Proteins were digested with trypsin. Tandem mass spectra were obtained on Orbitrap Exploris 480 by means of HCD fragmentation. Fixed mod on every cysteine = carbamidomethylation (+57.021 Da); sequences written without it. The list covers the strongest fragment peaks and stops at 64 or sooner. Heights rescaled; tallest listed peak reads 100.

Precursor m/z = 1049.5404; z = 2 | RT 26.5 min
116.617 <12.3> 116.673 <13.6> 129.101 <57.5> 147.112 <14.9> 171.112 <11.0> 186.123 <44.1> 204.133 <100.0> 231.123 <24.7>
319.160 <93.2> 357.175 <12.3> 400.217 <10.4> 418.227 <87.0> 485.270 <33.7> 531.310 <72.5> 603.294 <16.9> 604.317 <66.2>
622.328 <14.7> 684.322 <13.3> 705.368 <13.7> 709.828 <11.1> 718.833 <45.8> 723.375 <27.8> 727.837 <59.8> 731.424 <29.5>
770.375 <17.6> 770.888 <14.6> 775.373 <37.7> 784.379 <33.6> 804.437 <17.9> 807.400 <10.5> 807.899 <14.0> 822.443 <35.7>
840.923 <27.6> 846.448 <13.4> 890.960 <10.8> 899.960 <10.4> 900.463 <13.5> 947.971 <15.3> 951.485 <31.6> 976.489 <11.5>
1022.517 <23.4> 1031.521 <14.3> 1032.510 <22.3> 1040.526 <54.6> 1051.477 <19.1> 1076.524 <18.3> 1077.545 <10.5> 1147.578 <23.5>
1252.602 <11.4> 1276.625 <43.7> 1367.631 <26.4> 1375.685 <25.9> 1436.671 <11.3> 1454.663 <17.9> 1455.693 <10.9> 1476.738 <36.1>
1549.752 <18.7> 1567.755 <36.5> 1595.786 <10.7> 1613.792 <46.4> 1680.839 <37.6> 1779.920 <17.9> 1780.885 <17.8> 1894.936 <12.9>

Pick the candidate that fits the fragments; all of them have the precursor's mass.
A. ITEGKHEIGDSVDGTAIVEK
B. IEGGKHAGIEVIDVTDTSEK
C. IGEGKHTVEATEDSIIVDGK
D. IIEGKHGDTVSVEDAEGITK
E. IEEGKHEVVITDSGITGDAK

Answer: C
The b and y ions that match come to 3 for A, 9 for B, 33 for C, 6 for D and 3 for E.

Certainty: 99%
Annotated peaks:
- 147.112: y1+
- 204.133: y2+
- 319.160: y3+
- 418.227: y4+
- 531.310: y5+
- 731.424: y7+
- 846.448: y8+
- 1147.578: y11+
- 1276.625: y12+
- 1375.685: y13+
- 1476.738: y14+
- 1613.792: y15+
- 807.400: y15++
- 899.960: y17++
- 171.112: b2+
- 357.175: b4+
- 485.270: b5+
- 622.328: b6+
- 723.375: b7+
- 822.443: b8+
- 951.485: b9+
- 1022.517: b10+
- 1252.602: b12+
- 1367.631: b13+
- 684.322: b13++
- 1454.663: b14+
- 727.837: b14++
- 1567.755: b15+
- 784.379: b15++
- 1680.839: b16+
- 840.923: b16++
- 1894.936: b18+
- 947.971: b18++
- 129.101: y1-H2O+
- 186.123: y2-H2O+
- 400.217: y4-H2O+
- 1595.786: y15-H2O+
- 1780.885: y17-H2O+
- 890.960: y17-H2O++
- 604.317: b6-H2O+
- 705.368: b7-H2O+
- 804.437: b8-H2O+
- 1436.671: b14-H2O+
- 718.833: b14-H2O++
- 1549.752: b15-H2O+
- 775.373: b15-H2O++
- 1040.526: precursor-H2O++
- 807.899: y15++ 13C
- 900.463: y17++ 13C